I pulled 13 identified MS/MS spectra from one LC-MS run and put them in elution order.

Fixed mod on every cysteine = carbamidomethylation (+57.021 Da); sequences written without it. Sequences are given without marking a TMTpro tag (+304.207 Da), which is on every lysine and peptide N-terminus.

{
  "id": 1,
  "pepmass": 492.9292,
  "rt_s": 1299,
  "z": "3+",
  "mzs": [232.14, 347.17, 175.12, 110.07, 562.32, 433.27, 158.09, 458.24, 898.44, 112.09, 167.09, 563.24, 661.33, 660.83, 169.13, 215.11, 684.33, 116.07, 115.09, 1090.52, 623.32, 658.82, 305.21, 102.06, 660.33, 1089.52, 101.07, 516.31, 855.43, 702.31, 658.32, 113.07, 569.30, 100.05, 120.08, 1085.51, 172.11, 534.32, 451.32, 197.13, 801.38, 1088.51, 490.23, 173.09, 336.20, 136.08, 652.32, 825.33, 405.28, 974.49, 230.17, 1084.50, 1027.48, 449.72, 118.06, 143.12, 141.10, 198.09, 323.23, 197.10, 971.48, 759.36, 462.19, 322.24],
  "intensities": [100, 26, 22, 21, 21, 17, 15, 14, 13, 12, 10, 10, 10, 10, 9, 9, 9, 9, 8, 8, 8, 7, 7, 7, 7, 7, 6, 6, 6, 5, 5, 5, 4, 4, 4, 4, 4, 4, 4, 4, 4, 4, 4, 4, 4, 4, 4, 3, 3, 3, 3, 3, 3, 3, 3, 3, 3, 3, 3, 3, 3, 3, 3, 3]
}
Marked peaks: [(175.12, "y1 +R"), (232.14, "y2 +G"), (347.17, "y3 +D"), (462.19, "y4 +D"), (563.24, "y5 +T"), (458.24, "y8++ +PVR"), (433.27, "b1 +Q"), (562.32, "b2 +E"), (623.32, "b8++"), (158.09, "y1-NH3"), (215.11, "y2-NH3"), (702.31, "y6-NH3"), (801.38, "y7-NH3"), (898.44, "y8-NH3"), (449.72, "y8-NH3++"), (1027.48, "y9-NH3"), (405.28, "a1"), (534.32, "a2"), (169.13, "PV-CO internal"), (197.13, "PV internal"), (569.30, "PVRTD internal"), (684.33, "PVRTDD internal"), (101.07, "imm(Q)"), (102.06, "imm(E)"), (112.09, "imm(R-NH3)"), (305.21, "whole tag")]
Possible identities:
* QEPVRTDDGR: 99%
Calculated monoisotopic mass: 1475.7653 Da
Protein: Rho-related GTP-binding protein RhoB (RHOB, P62745)

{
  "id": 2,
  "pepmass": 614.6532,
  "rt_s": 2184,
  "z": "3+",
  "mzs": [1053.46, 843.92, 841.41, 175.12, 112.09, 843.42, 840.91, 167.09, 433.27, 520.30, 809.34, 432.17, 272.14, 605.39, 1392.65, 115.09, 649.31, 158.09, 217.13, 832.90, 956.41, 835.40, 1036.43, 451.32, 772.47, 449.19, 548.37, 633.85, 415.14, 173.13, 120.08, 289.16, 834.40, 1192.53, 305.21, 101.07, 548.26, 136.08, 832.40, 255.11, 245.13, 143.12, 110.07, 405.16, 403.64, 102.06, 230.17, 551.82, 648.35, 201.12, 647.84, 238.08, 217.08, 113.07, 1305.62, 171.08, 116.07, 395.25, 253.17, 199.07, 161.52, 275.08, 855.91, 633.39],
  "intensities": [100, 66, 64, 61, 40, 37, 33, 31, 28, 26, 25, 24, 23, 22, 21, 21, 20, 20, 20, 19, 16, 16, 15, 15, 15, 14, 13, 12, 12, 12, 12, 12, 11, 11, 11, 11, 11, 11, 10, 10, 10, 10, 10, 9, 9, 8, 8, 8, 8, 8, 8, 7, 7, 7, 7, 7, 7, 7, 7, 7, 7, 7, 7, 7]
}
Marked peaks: [(175.12, "y1 +R"), (289.16, "y2 +N"), (449.19, "y3 +C"), (548.26, "y4 +V"), (649.31, "y5 +T"), (809.34, "y6 +C"), (956.41, "y7 +F"), (1053.46, "y8 +P"), (433.27, "b1 +Q"), (520.30, "b2 +S"), (633.39, "b3 +L"), (395.25, "b4++ +R"), (647.84, "b8++"), (158.09, "y1-NH3"), (272.14, "y2-NH3"), (432.17, "y3-NH3"), (1036.43, "y8-NH3"), (1192.53, "y9-NH3"), (1305.62, "y10-NH3"), (1392.65, "y11-NH3"), (772.47, "b4-NH3"), (605.39, "a3"), (173.13, "SL-CO internal"), (201.12, "SL internal"), (217.13, "PF-CO internal"), (245.13, "PF internal"), (275.08, "CN internal"), (405.16, "PFC internal"), (101.07, "imm(Q)"), (112.09, "imm(R-NH3)"), (120.08, "imm(F)"), (305.21, "whole tag"), (648.35, "b8++ isotope")]
Possible identities:
* QSLRPFCTVCNR: 99%
Calculated monoisotopic mass: 1840.9361 Da
Protein: Cip1-interacting zinc finger protein (CIZ1, Q9ULV3)

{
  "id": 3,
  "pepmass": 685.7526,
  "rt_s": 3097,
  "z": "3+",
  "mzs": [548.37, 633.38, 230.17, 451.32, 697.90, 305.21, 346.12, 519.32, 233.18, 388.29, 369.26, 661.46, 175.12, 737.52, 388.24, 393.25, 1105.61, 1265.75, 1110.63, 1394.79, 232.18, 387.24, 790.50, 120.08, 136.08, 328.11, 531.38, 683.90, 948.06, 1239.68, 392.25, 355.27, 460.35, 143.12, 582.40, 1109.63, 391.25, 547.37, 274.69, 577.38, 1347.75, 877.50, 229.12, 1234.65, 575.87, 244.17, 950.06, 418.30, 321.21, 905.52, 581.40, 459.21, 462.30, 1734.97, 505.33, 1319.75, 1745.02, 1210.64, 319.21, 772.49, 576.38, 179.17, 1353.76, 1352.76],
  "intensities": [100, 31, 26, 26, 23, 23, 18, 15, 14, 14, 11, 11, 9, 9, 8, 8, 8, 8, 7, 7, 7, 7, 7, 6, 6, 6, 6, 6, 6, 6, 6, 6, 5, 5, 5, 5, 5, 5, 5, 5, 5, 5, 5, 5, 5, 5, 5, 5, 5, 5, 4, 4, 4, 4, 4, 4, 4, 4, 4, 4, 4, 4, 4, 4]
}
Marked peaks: [(451.32, "y1 +K"), (548.37, "y2 +P"), (274.69, "y2++"), (661.46, "y3 +L"), (790.50, "y4 +E"), (905.52, "y5 +D"), (737.52, "b1 +K"), (369.26, "b1++"), (462.30, "b2++ +W"), (519.32, "b3++ +N"), (575.87, "b4++ +L"), (1265.75, "b5 +D"), (633.38, "b5++"), (1394.79, "b6 +E"), (697.90, "b6++"), (772.49, "y4-H2O"), (387.24, "y4-NH3++"), (229.12, "LD internal"), (305.21, "whole tag")]
Possible identities:
* KWNLDELPK: 99%
Calculated monoisotopic mass: 2054.2346 Da
Protein: Probable ATP-dependent RNA helicase DDX5 (DDX5, P17844)

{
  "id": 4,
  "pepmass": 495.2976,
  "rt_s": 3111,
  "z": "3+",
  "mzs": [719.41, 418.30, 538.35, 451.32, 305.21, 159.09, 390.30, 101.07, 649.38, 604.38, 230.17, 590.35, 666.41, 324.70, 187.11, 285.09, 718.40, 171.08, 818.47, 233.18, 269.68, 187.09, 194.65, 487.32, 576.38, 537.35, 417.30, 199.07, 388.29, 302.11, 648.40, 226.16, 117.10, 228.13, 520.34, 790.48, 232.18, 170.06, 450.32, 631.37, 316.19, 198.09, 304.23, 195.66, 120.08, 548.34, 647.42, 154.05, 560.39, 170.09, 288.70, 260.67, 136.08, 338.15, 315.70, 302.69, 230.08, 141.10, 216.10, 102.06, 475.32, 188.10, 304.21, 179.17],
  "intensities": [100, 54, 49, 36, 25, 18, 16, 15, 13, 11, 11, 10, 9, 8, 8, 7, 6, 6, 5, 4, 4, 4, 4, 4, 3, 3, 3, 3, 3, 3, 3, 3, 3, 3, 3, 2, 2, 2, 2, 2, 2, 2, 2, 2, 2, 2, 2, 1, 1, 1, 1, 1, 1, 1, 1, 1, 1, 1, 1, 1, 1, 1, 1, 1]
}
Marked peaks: [(451.32, "y1 +K"), (226.16, "y1++"), (538.35, "y2 +S"), (269.68, "y2++"), (666.41, "y3 +Q"), (418.30, "b1 +L"), (604.38, "b2 +W"), (719.41, "b3 +D"), (818.47, "b4 +V"), (520.34, "y2-H2O"), (260.67, "y2-H2O++"), (648.40, "y3-H2O"), (649.38, "y3-NH3"), (324.70, "y3-H2O++"), (390.30, "a1"), (576.38, "a2"), (790.48, "a4"), (188.10, "QS-CO internal"), (198.09, "QS-H2O internal"), (216.10, "QS internal"), (228.13, "VQ internal"), (302.11, "WD internal"), (101.07, "imm(Q)"), (159.09, "imm(W)"), (305.21, "whole tag")]
Possible identities:
* LWDVQSK: 99%
Calculated monoisotopic mass: 1482.8692 Da
Protein: WD repeat-containing protein 18 (WDR18, Q9BV38)

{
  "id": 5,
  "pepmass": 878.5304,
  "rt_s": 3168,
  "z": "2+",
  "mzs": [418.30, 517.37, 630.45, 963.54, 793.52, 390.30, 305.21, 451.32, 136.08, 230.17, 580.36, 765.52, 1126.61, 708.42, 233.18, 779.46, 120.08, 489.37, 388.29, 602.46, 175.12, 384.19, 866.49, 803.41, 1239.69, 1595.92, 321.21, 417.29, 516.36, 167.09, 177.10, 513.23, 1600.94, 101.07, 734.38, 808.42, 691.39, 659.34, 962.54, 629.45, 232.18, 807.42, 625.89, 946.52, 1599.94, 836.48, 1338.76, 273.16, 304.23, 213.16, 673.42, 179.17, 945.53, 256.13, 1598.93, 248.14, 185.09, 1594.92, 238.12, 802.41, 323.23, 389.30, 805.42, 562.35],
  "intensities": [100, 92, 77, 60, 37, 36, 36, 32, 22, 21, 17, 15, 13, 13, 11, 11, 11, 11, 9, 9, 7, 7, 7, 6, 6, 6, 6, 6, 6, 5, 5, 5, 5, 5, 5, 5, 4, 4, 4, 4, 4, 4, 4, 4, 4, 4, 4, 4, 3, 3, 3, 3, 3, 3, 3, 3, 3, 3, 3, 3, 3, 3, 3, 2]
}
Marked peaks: [(451.32, "y1 +K"), (580.36, "y2 +E"), (708.42, "y3 +Q"), (779.46, "y4 +A"), (866.49, "y5 +S"), (963.54, "y6 +P"), (1126.61, "y7 +Y"), (1239.69, "y8 +L"), (1338.76, "y9 +V"), (418.30, "b1 +L"), (517.37, "b2 +V"), (630.45, "b3 +L"), (793.52, "b4 +Y"), (562.35, "y2-H2O"), (691.39, "y3-NH3"), (945.53, "y6-H2O"), (946.52, "y6-NH3"), (390.30, "a1"), (489.37, "a2"), (602.46, "a3"), (765.52, "a4"), (185.09, "PS internal"), (213.16, "VL internal"), (238.12, "PSA-H2O internal"), (256.13, "PSA internal"), (384.19, "PSAQ internal"), (513.23, "PSAQE internal"), (101.07, "imm(Q)"), (136.08, "imm(Y)"), (305.21, "whole tag")]
Possible identities:
* LVLYPSAQEK: 99%
Calculated monoisotopic mass: 1755.0428 Da
Protein: 2',5'-phosphodiesterase 12 (PDE12, Q6L8Q7)

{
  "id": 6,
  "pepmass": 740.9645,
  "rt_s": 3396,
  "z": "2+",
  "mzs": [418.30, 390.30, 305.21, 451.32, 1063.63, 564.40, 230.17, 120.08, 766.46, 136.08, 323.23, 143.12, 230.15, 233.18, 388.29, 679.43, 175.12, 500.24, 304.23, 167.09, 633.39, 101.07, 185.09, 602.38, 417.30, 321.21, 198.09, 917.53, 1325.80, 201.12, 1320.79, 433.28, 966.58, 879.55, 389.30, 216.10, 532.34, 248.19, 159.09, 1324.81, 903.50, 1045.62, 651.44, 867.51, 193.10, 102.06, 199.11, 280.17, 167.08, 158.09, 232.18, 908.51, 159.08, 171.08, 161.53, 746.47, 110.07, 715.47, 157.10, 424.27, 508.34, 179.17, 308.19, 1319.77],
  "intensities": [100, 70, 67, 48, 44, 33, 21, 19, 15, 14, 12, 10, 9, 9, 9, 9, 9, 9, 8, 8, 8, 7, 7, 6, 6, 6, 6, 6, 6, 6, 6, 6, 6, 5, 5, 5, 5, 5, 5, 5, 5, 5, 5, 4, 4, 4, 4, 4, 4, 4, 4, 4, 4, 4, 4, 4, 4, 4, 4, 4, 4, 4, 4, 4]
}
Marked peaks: [(451.32, "y1 +K"), (564.40, "y2 +L"), (679.43, "y3 +D"), (766.46, "y4 +S"), (879.55, "y5 +I"), (966.58, "y6 +S"), (1063.63, "y7 +P"), (418.30, "b1 +I"), (602.38, "b3 +PS"), (715.47, "b4 +I"), (917.53, "b6 +SD"), (1045.62, "y7-H2O"), (390.30, "a1"), (157.10, "PS-CO internal"), (167.08, "PS-H2O internal"), (185.09, "PS internal"), (201.12, "SI internal"), (500.24, "PSISD internal"), (305.21, "whole tag")]
Possible identities:
* IPSISDLK: 99%
Calculated monoisotopic mass: 1479.9158 Da
Protein: Elongation factor G, mitochondrial (GFM1, Q96RP9)

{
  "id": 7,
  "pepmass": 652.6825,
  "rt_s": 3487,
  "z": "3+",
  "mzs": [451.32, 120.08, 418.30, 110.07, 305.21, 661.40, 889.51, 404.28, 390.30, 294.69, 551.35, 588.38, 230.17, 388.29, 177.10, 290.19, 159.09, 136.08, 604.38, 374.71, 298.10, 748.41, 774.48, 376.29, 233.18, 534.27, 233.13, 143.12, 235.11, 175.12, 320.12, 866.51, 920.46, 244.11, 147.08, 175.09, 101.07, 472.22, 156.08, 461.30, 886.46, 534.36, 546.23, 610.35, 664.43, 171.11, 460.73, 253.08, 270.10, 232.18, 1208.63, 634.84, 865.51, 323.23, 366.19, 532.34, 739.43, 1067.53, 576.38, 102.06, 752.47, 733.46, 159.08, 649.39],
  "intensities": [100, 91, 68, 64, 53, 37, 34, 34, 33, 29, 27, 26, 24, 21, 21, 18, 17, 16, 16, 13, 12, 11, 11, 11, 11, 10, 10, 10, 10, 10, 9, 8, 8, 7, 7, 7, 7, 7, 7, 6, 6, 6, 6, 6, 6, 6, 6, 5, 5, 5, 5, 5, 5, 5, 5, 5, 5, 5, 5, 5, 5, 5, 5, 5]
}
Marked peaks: [(451.32, "y1 +K"), (588.38, "y2 +H"), (294.69, "y2++"), (748.41, "y3 +C"), (374.71, "y3++"), (920.46, "y5 +GD"), (460.73, "y5++"), (1067.53, "y6 +F"), (534.27, "y6++"), (418.30, "b1 +I"), (604.38, "b2 +W"), (661.40, "b3 +G"), (774.48, "b4 +L"), (889.51, "b5 +D"), (1208.63, "b8 +FGD"), (366.19, "y3-NH3++"), (390.30, "a1"), (576.38, "a2"), (143.12, "GL-CO internal"), (171.11, "GL internal"), (244.11, "WG internal"), (270.10, "CH-CO internal"), (298.10, "CH internal"), (320.12, "DFG internal"), (472.22, "WGLD internal"), (110.07, "imm(H)"), (120.08, "imm(F)"), (159.09, "imm(W)"), (305.21, "whole tag")]
Possible identities:
* IWGLDFGDCHK: 99%
Calculated monoisotopic mass: 1955.0220 Da
Protein: WD repeat-containing protein 3 (WDR3, Q9UNX4)

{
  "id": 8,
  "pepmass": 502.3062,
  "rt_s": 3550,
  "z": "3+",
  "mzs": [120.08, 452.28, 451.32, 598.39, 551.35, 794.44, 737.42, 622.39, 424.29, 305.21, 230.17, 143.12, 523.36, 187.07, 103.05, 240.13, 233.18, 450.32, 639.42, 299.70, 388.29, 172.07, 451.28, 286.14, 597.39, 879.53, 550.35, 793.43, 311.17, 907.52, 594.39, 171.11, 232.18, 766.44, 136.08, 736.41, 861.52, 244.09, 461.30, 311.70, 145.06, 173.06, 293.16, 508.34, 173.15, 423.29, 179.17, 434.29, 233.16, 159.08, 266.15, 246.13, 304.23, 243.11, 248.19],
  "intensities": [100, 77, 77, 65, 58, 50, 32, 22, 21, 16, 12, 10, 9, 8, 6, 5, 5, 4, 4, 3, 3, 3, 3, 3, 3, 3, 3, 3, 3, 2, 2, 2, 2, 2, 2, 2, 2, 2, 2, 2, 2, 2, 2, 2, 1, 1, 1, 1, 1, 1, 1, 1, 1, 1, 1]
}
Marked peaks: [(451.32, "y1 +K"), (598.39, "y2 +F"), (299.70, "y2++"), (452.28, "b1 +F"), (551.35, "b2 +V"), (622.39, "b3 +A"), (737.42, "b4 +D"), (794.44, "b5 +G"), (907.52, "b6 +I"), (434.29, "y1-NH3"), (424.29, "a1"), (523.36, "a2"), (594.39, "a3"), (766.44, "a5"), (879.53, "a6"), (143.12, "VA-CO internal"), (145.06, "DG-CO internal"), (159.08, "AD-CO internal"), (171.11, "VA internal"), (173.06, "DG internal"), (187.07, "AD internal"), (244.09, "ADG internal"), (286.14, "VAD internal"), (120.08, "imm(F)"), (305.21, "whole tag")]
Possible identities:
* FVADGIFK: 99%
Calculated monoisotopic mass: 1503.8946 Da
Protein: Small ribosomal subunit protein uS3 (RPS3, P23396)

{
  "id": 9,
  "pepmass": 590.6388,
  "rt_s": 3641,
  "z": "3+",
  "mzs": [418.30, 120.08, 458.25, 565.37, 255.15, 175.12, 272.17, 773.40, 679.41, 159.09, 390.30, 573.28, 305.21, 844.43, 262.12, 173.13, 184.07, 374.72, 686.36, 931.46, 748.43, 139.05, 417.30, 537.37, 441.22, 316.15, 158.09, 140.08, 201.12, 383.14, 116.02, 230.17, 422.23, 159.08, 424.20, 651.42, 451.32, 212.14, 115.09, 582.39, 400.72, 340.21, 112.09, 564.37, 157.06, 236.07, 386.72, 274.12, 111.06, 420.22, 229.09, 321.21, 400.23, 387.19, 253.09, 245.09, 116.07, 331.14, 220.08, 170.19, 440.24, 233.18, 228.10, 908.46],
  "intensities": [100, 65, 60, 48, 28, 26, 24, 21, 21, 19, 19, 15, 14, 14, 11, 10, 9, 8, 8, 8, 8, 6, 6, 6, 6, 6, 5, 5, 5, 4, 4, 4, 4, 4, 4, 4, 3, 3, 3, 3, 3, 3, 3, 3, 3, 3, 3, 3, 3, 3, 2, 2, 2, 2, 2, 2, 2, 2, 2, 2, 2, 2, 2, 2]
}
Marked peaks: [(175.12, "y1 +R"), (272.17, "y2 +P"), (458.25, "y3 +W"), (573.28, "y4 +D"), (686.36, "y5 +L"), (773.40, "y6 +S"), (844.43, "y7 +A"), (931.46, "y8 +S"), (418.30, "b1 +L"), (565.37, "b2 +F"), (679.41, "b3 +N"), (158.09, "y1-NH3"), (255.15, "y2-NH3"), (440.24, "y3-H2O"), (441.22, "y3-NH3"), (908.46, "b5-H2O"), (390.30, "a1"), (537.37, "a2"), (651.42, "a3"), (159.08, "SA internal"), (173.13, "SL-CO internal"), (201.12, "SL internal"), (262.12, "FN internal"), (316.15, "SLD internal"), (387.19, "ASLD internal"), (112.09, "imm(R-NH3)"), (120.08, "imm(F)"), (159.09, "imm(W)"), (305.21, "whole tag")]
Possible identities:
* LFNCSASLDWPR: 99%
Calculated monoisotopic mass: 1768.8891 Da
Protein: Ribosomal biogenesis protein LAS1L (LAS1L, Q9Y4W2)

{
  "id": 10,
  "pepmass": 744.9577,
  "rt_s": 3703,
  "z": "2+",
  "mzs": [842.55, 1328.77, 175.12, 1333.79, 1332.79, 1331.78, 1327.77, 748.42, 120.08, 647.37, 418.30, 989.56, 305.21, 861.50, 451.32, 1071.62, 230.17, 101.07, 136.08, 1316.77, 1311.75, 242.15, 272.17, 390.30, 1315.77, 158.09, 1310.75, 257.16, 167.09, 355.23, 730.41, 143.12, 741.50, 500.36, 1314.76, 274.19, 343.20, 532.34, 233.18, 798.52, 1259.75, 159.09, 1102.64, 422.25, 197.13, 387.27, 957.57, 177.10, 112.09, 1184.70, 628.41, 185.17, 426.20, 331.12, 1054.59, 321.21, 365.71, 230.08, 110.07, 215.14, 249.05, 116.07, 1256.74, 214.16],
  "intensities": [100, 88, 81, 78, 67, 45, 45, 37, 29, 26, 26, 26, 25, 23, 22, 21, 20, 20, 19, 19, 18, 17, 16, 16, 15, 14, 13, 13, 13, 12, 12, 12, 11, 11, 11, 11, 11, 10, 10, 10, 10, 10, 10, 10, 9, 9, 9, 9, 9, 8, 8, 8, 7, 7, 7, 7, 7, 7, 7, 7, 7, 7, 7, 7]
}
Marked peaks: [(175.12, "y1 +R"), (274.19, "y2 +V"), (387.27, "y3 +L"), (500.36, "y4 +L"), (628.41, "y5 +Q"), (741.50, "y6 +I"), (842.55, "y7 +T"), (957.57, "y8 +D"), (1071.62, "y9 +N"), (418.30, "b1 +L"), (532.34, "b2 +N"), (647.37, "b3 +D"), (748.42, "b4 +T"), (861.50, "b5 +I"), (989.56, "b6 +Q"), (1102.64, "b7 +L"), (158.09, "y1-NH3"), (257.16, "y2-NH3"), (1054.59, "y9-NH3"), (730.41, "b4-H2O"), (390.30, "a1"), (331.12, "NDT internal"), (343.20, "TIQ internal"), (355.23, "IQL internal"), (101.07, "imm(Q)"), (112.09, "imm(R-NH3)"), (305.21, "whole tag")]
Possible identities:
* LNDTIQLLVR: 99%
Calculated monoisotopic mass: 1487.8996 Da
Protein: E3 ubiquitin-protein ligase UHRF1 (UHRF1, Q96T88)

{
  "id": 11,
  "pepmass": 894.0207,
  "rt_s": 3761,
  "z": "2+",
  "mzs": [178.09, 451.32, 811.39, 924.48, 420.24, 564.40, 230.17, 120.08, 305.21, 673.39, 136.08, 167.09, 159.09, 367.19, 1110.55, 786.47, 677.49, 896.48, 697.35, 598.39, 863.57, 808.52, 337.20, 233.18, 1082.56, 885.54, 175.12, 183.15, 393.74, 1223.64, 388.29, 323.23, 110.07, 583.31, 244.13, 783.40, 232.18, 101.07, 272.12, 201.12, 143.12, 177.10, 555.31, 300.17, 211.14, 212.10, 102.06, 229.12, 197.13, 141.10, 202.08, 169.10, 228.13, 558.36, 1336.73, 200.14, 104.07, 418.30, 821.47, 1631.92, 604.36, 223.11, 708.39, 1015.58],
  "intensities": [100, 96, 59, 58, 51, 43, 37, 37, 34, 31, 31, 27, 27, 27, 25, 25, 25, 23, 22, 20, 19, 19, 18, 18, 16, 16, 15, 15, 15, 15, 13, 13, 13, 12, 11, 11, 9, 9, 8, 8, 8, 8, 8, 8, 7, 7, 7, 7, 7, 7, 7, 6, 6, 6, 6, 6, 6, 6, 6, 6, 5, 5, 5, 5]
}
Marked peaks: [(451.32, "y1 +K"), (564.40, "y2 +I"), (677.49, "y3 +I"), (863.57, "y4 +W"), (420.24, "b1 +D"), (583.31, "b2 +Y"), (697.35, "b3 +N"), (811.39, "b4 +N"), (924.48, "b5 +L"), (1110.55, "b6 +W"), (1223.64, "b7 +I"), (1336.73, "b8 +I"), (555.31, "a2"), (783.40, "a4"), (896.48, "a5"), (1082.56, "a6"), (200.14, "NL-CO internal"), (228.13, "NL internal"), (300.17, "LW internal"), (136.08, "imm(Y)"), (159.09, "imm(W)"), (305.21, "whole tag")]
Possible identities:
* DYNNLWIIK: 99%
Calculated monoisotopic mass: 1786.0275 Da
Protein: Protein O-mannosyl-transferase 2 (POMT2, Q9UKY4)

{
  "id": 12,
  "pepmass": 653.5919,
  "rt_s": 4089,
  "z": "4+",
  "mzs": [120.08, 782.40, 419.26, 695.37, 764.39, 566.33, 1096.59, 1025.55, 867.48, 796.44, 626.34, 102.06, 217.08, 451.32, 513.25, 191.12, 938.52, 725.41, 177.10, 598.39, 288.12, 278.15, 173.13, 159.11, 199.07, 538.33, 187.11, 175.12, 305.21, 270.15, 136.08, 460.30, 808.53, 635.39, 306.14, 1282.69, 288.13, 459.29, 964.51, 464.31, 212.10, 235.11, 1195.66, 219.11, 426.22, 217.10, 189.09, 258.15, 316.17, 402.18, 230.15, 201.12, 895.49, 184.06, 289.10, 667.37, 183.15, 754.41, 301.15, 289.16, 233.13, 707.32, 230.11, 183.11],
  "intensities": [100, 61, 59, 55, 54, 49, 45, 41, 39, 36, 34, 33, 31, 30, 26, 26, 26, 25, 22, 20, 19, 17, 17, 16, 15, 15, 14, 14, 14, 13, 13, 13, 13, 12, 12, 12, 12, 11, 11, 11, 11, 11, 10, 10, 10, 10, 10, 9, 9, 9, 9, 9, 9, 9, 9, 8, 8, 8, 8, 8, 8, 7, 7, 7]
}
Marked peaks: [(175.12, "y1 +R"), (289.16, "y2 +N"), (426.22, "y3 +H"), (513.25, "y4 +S"), (626.34, "y5 +L"), (725.41, "y6 +V"), (796.44, "y7 +A"), (867.48, "y8 +A"), (938.52, "y9 +A"), (1025.55, "y10 +S"), (1096.59, "y11 +A"), (1195.66, "y12 +V"), (1282.69, "y13 +S"), (419.26, "b1 +N"), (566.33, "b2 +F"), (695.37, "b3 +E"), (782.40, "b4 +S"), (895.49, "b5 +L"), (764.39, "b4-H2O"), (964.51, "b6-H2O"), (538.33, "a2"), (667.37, "a3"), (754.41, "a4"), (159.11, "SV-CO internal"), (173.13, "SL-CO internal"), (183.11, "SL-H2O internal"), (187.11, "SV internal"), (189.09, "ES-CO internal"), (191.12, "AF-CO internal"), (199.07, "ES-H2O internal"), (201.12, "SL internal"), (212.10, "ASA-H2O internal"), (217.08, "ES internal"), (217.10, "FS-H2O internal"), (219.11, "AF internal"), (230.11, "ASA internal"), (235.11, "FS internal"), (258.15, "SVA internal"), (288.12, "SEA internal"), (288.13, "AFS-H2O internal"), (301.15, "ASAA internal"), (306.14, "AFS internal"), (102.06, "imm(E)"), (120.08, "imm(F)"), (305.21, "whole tag")]
Possible identities:
* NFESLSEAFSVASAAAVLSHNR: 99%
Calculated monoisotopic mass: 2610.3363 Da
Protein: Dolichyl-diphosphooligosaccharide--protein glycosyltransferase subunit 2 (RPN2, P04844)

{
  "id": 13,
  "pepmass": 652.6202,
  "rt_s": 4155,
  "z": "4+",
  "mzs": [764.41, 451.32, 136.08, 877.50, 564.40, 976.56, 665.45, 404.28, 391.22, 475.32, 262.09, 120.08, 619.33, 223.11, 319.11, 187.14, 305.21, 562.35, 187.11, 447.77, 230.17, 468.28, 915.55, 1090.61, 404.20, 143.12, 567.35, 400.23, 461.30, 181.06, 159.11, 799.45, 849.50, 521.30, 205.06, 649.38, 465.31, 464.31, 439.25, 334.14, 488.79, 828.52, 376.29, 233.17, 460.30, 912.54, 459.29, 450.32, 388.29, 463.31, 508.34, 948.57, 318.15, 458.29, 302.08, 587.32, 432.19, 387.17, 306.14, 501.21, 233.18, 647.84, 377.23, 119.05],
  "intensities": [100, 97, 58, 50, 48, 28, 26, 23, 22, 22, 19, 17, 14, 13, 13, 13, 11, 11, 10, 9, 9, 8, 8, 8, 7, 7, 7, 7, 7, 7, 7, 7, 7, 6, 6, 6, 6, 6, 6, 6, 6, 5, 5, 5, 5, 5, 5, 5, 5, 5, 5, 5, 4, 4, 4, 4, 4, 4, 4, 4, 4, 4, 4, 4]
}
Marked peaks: [(451.32, "y1 +K"), (564.40, "y2 +L"), (665.45, "y3 +T"), (828.52, "y4 +Y"), (915.55, "y5 +S"), (404.28, "b1 +V"), (475.32, "b2 +A"), (562.35, "b3 +S"), (649.38, "b4 +S"), (764.41, "b5 +D"), (877.50, "b6 +L"), (976.56, "b7 +V"), (1090.61, "b8 +N"), (376.29, "a1"), (849.50, "a6"), (948.57, "a7"), (159.11, "SV-CO internal"), (187.11, "SV internal"), (205.06, "M(ox)G internal"), (262.09, "NM(ox) internal"), (318.15, "M(ox)GI internal"), (319.11, "NM(ox)G internal"), (432.19, "NM(ox)GI internal"), (136.08, "imm(Y)"), (305.21, "whole tag")]
Possible identities:
* VASSDLVNM(ox)GISVVSYTLK: 99%
Calculated monoisotopic mass: 2606.4486 Da
Protein: Flotillin-1 (FLOT1, O75955)

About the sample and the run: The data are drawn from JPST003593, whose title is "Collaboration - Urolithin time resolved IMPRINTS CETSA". Taxon: Homo sapiens. Conditions of this sample: strain: HEK293; material: cells; fraction: 18. The proteins had been digested by trypsin. Acquisition details: instrument Q Exactive, fragmentation HCD.